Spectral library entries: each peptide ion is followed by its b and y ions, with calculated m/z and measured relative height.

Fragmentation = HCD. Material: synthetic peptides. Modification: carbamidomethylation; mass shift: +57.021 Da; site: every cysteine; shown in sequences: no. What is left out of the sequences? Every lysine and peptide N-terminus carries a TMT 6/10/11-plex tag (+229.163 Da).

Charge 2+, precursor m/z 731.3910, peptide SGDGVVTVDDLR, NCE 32
175.119 9 y1+
288.203 100 y2+
317.202 4 b1+
374.224 2 b2+
403.230 13 y3+
489.251 30 b3+
645.341 8 b5+
718.373 2 y6+
744.409 9 b6+
817.441 3 y7+
845.457 5 b7+
944.525 4 b8+
973.531 24 y9+
1059.552 16 b9+
1145.580 5 y11+
1174.579 61 b10+
1287.663 5 b11+

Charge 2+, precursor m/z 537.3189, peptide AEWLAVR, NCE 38
175.119 100 y1+
274.187 5 y2+
301.207 16 b1+
345.224 7 y3+
430.250 39 b2+
458.309 7 y4+
616.329 51 b3+
644.388 22 y5+
729.413 44 b4+
773.430 11 y6+
800.450 50 b5+
899.519 10 b6+

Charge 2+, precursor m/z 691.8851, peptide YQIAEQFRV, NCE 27
274.187 7 y2+
393.234 55 b1+
421.256 11 y3+
521.292 33 b2+
549.314 60 y4+
633.346 100 b8++
634.376 42 b3+
678.357 11 y5+
705.413 32 b4+
749.394 34 y6+
834.456 60 b5+
862.478 21 y7+
962.514 31 b6+
990.537 31 y8+
1109.583 11 b7+

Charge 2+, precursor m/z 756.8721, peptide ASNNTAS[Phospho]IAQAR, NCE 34
175.119 100 y1+
246.156 30 y2+
301.207 73 b1+
374.215 22 y3+
388.239 28 b2+
445.252 41 y4+
502.282 26 b3+
558.336 56 y5+
616.325 37 b4+
788.410 30 b6+

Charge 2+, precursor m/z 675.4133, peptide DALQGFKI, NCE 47
345.197 100 b1+
416.234 83 b2+
489.360 16 y2+
529.318 39 b3+
636.428 5 y3+
657.377 21 b4+
693.450 12 y4+
714.398 16 b5+
821.508 5 y5+
861.467 5 b6+
934.592 2 y6+
1005.629 2 y7+

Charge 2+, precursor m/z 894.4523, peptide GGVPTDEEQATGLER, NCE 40
175.119 47 y1+
287.192 21 b1+
304.162 6 y2+
344.213 95 b2+
443.282 100 b3+
474.267 10 y4+
575.315 9 y5+
641.382 8 b5+
646.352 7 y6+
756.409 33 b6+
774.410 20 y7+
903.453 13 y8+
1014.494 16 b8+
1032.496 31 y9+
1142.553 6 b9+
1248.570 3 y11+
1345.623 20 y12+

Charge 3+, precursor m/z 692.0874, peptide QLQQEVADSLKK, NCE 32
358.229 11 b1+
376.276 11 y1+
467.328 100 y4++
609.895 11 y7++
802.475 11 y10++
859.017 33 y11++
1141.605 33 b8+

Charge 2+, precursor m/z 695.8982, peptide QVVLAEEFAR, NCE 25
175.119 75 y1+
246.156 7 y2+
358.229 100 b1+
393.224 86 y3+
457.297 81 b2+
522.267 72 y4+
556.366 48 b3+
651.310 12 y5+
669.450 45 b4+
722.347 28 y6+
740.487 33 b5+
835.431 37 y7+
869.529 54 b6+
934.499 38 y8+
998.572 57 b7+
1033.568 47 y9+
1145.640 13 b8+
1216.677 21 b9+